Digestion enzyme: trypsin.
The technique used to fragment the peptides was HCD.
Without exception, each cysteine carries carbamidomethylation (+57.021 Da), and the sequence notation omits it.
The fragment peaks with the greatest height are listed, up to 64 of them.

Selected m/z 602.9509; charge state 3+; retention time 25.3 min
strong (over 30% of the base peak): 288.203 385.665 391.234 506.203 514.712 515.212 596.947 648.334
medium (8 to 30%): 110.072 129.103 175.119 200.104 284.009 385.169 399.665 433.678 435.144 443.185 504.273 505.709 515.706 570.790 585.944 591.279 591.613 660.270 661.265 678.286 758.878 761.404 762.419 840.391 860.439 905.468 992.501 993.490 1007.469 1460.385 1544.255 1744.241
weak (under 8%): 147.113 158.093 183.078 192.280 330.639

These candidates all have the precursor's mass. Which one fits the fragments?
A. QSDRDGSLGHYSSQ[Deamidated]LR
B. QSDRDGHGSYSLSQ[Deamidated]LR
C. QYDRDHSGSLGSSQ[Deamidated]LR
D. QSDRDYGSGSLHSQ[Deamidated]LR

QYDRDHSGSLGSSQ[Deamidated]LR (C). Matches (b and y ions) = 3 for A, 3 for B, 7 for C and 3 for D.

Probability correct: 0.99
Fragment matches: 648.334 y6, 288.203 y2, 515.212 b9-H2O++ isotope, 514.712 b9-H2O++, 596.947 p-H2O+++, 905.468 y9, 110.072 immonium H, 175.119 y1, 661.265 b5-NH3, 399.665 b6-NH3++, 992.501 y10, 504.273 y4, 678.286 b5, 660.270 b5-H2O, 330.639 b5-H2O++, 158.093 y1-NH3